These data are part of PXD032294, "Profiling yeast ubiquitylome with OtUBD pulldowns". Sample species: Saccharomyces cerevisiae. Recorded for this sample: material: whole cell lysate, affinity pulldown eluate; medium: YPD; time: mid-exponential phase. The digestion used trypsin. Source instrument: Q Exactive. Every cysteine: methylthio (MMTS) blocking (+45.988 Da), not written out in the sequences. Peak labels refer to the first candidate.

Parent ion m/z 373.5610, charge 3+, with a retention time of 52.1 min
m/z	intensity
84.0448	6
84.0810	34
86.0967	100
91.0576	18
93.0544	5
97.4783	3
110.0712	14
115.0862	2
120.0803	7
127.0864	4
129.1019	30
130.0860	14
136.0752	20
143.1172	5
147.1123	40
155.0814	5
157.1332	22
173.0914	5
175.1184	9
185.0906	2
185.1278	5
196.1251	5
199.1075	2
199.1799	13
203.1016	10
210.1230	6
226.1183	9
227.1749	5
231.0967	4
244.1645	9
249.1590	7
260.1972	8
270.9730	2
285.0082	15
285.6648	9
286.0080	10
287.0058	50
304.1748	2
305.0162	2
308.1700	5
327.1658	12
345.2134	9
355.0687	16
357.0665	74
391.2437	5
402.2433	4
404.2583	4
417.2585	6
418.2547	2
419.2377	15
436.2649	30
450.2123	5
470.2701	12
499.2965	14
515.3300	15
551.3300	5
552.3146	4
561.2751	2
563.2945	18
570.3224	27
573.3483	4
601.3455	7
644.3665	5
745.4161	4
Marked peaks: 86.10 -> L/I immonium | 147.11 -> y1 | 84.08 -> K-NH3 immonium | 436.26 -> b4 | 129.10 -> y1-H2O | 570.32 -> y5 | 419.24 -> b4-NH3 | 110.07 -> H immonium | 130.09 -> y1-NH3 | 327.17 -> int. PQT | 345.21 -> y3 | 244.16 -> y2 | 285.66 -> y5++ | 84.04 -> Q-NH3 immonium | 210.12 -> b4-NH3++ | 308.17 -> int. GIH | 552.31 -> y5-H2O | 418.25 -> b4-H2O
Peptide: KGIHIPQTPK
Probability correct: 0.99
Modified residues: none | Formula: C51H87N15O13 | Calculated monoisotopic mass: 1117.6608 Da | Mass error: +0.4 ppm | Source protein: Pleiotropic ABC efflux transporter of multiple drugs (PDR5, P33302) | Species: Saccharomyces cerevisiae